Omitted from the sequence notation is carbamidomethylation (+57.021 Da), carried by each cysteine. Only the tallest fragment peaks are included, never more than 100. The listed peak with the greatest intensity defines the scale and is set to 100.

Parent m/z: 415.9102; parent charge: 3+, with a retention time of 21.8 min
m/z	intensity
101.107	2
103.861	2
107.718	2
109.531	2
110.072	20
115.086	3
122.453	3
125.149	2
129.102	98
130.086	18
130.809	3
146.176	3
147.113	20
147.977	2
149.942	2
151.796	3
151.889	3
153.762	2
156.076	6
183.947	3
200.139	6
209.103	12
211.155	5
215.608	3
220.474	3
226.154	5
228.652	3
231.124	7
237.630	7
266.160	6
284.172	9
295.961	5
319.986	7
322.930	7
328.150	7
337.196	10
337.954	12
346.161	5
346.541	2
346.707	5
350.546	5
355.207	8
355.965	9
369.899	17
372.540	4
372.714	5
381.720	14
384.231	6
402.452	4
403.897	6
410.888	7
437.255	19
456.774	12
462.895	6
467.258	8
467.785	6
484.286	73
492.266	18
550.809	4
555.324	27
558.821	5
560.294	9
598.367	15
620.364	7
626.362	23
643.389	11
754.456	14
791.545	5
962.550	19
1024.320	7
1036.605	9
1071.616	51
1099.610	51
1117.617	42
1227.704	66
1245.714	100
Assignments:
- 147.11: y1 +K
- 284.17: y2 +H
- 355.21: y3 +A
- 492.27: y4 +H
- 620.36: y5 +K
- 381.72: y7^2 +AA
- 484.29: b4
- 555.32: b5 +A
- 626.36: b6 +A
- 754.46: b7 +K
- 962.55: b9 +HA
- 1099.61: b10 +H
- 129.10: y1-H2O
- 130.09: y1-NH3
- 266.16: y2-H2O
- 337.20: y3-H2O
- 467.26: b4-NH3
- 437.26: b8-H2O^2
- 598.37: a6
- 1071.62: a10
- 1245.71: precursor
- 346.16: int HAH
- 101.11: imm(K)
- 110.07: imm(H)
Ranking:
  RVIDAAKHAHK: 99%
Modifications: none
Formula: C54H92N20O14
Calculated monoisotopic mass: 1244.7102 Da
Bond coverage: 7 of 10
Source protein: STING ER exit protein (STEEP1, Q9H5V9)
Residues: 57-67
Taxon: Homo sapiens
Precursor neutral mass: 1244.709 Da
Order not fixed by the main ion series: R1-D4

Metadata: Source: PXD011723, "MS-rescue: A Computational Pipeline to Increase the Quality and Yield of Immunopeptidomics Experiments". Species: Homo sapiens. Keep in mind that nobody digested this sample with a protease before measuring it. MS used: Orbitrap Fusion Lumos.